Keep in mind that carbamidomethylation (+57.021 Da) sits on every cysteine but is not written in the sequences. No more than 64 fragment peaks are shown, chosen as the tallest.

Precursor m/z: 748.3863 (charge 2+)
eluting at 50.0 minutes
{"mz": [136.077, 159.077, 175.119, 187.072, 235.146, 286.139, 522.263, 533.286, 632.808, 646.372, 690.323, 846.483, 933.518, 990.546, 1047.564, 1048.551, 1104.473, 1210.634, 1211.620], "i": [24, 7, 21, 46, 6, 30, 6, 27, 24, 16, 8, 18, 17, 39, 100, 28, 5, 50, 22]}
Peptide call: GEVYGGSVTIGMAVR
How sure: secure, 99%
Other candidates: n/a
PTMs: none | Calculated monoisotopic mass: 1494.7501 Da | Cleavages seen: 9 of 14 | Protein: Uncharacterized protein (BruAb1_0739, Q57E21) | Protein positions: 121-135 | Precursor neutral mass: 1494.758 Da | Order not shown by the fragments: G1-E2, V8-T9, G11-V14
Peak identities: 175.119 -> y(1), 533.286 -> y(5), 646.372 -> y(6), 846.483 -> y(8), 933.518 -> y(9), 990.546 -> y(10), 1047.564 -> y(11), 1210.634 -> y(12), 187.072 -> b(2), 286.139 -> b(3), 159.077 -> a(2), 136.077 -> imm(Y)

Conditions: Derived from Brucella abortus. Experimental condition: strain: 104-M; material: cells. Protease used: trypsin. Acquisition instrument: Q Exactive.